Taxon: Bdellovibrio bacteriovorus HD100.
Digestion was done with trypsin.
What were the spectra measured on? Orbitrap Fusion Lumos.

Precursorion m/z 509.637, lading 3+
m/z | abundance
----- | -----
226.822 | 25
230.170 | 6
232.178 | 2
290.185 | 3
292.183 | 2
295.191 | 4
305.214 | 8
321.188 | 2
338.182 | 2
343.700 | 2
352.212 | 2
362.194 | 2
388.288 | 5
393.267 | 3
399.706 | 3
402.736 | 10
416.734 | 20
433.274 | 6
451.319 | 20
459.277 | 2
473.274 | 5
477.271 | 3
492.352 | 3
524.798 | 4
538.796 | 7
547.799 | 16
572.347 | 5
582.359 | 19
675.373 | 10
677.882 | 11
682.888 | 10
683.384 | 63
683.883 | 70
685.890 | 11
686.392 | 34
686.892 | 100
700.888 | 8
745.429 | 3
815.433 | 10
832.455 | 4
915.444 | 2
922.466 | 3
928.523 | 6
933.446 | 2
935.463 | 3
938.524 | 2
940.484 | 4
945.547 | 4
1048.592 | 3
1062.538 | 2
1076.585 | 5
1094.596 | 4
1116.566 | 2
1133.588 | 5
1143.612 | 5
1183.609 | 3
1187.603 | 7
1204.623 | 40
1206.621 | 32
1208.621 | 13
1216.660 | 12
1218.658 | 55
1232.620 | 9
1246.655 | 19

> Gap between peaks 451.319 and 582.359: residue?
Difference 131.040, in line with methionine (M) (residue mass 131.040).

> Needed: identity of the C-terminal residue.
K = lysine.

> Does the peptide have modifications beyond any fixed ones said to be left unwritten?
Yes, the peptide has a TMTpro tag on the N-terminus and a TMTpro tag on K7.

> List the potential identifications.
[TMTpro]-QRNELMK[TMTpro]
Confidence: 0.99
Also possible: none in contention

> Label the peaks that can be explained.
- 451.319: y1
- 582.359: y2
- 938.524: y5
- 433.274: b1
- 295.191: b2(2+)
- 352.212: b3(2+)
- 832.455: b4
- 416.734: b4(2+)
- 945.547: b5
- 473.274: b5(2+)
- 1076.585: b6
- 538.796: b6(2+)
- 572.347: b2-17
- 686.392: b3-17
- 343.700: b3-17(2+)
- 815.433: b4-17
- 928.523: b5-17
- 1048.592: a6
- 305.214: intact tag

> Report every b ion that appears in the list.
b1, b2, b3, b4, b5 and b6.

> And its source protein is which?
Ribonuclease Y 1 (rny1, Q6MNQ3), residues 292 to 298.